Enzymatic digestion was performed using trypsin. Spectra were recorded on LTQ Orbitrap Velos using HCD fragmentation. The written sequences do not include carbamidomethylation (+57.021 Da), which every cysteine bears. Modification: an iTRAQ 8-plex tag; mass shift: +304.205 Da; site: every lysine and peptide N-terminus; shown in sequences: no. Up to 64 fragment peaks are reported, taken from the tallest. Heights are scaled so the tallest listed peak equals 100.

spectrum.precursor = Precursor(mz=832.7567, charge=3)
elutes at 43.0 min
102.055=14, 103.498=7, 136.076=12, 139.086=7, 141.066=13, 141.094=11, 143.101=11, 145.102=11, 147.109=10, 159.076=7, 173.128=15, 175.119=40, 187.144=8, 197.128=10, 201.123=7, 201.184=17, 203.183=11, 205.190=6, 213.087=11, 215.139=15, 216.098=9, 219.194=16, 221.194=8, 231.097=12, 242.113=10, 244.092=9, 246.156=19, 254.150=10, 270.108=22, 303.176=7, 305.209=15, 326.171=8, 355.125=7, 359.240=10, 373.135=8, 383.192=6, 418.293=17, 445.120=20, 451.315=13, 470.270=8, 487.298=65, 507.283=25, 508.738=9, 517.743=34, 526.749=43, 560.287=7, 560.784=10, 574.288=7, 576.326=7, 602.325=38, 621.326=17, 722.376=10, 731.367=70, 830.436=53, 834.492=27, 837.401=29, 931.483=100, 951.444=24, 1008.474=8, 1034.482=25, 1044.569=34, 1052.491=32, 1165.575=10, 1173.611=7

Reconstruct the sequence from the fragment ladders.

The precursor's neutral mass is 2495.248 Da, given m/z 832.7567 and charge 3+.

y series (read from the C-terminus; start 19.018, water plus a proton):
y1 175.119: +156.101 = R
y2 246.156: +71.037 = A
y3 359.240: +113.084 = L/I
y4 487.298: +128.058 = Q
y5 602.325: +115.027 = D
y6 731.367: +129.042 = E
y7 830.436: +99.069 = V
y8 931.483: +101.047 = T
y9 1044.569: +113.086 = L/I
y10 1173.611: +129.042 = E
Step from the final y ion to the whole peptide (MH+): 1322.64 = a gap of unknown composition

The b-ion series, read from the N-terminus, with a start of 1.007 (one proton):
b? 507.283: +506.276 = a gap that may be A + M, or D + S, after taking off the terminal +304.21 (this step gives no order)
b? 621.326: +114.043 = N
b? 722.376: +101.050 = T
b? 837.401: +115.025 = D
b? 951.444: +114.043 = N
b? 1052.491: +101.047 = T
b? 1165.575: +113.084 = L/I

Joining the ladders at b 1165.575 and y 1173.611: 158.08 = a gap that may be A + S, or G + T (this step gives no order)

These singly charged ions give only part of the sequence: [506.276 Da]NTDNTL[158.08 Da]ELTVEDQLAR. Mass does not tell L from I, so L stands for either.

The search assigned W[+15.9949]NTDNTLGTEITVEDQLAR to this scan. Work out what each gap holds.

- [+304.2054]-W[+15.9949]: calculated 506.280, observed 506.276
- GT: calculated 158.069, observed 158.08
Calculated mass 2495.245 Da; observed 2495.248 Da.

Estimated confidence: strong, 90%
Explained peaks: 175.119 is y1 | 246.156 is y2 | 359.240 is y3 | 487.298 is y4 | 602.325 is y5 | 731.367 is y6 | 830.436 is y7 | 931.483 is y8 | 1044.569 is y9 | 1173.611 is y10 | 507.283 is b1 | 621.326 is b2 | 722.376 is b3 | 837.401 is b4 | 951.444 is b5 | 1052.491 is b6 | 1165.575 is b7 | 470.270 is y4-17 | 1034.482 is b6-18 | 141.066 is int(GT-18) | 159.076 is int(GT) | 173.128 is int(TV-28) | 187.144 is int(TL-28) | 197.128 is int(TL-18) | 201.123 is int(TV) | 213.087 is int(TE-18) | 215.139 is int(TL) | 216.098 is int(NT) | 231.097 is int(TE) | 244.092 is int(DQ) | 355.125 is int(EDQ-18) | 373.135 is int(EDQ) | 102.055 is immonium E | 305.209 is tag ion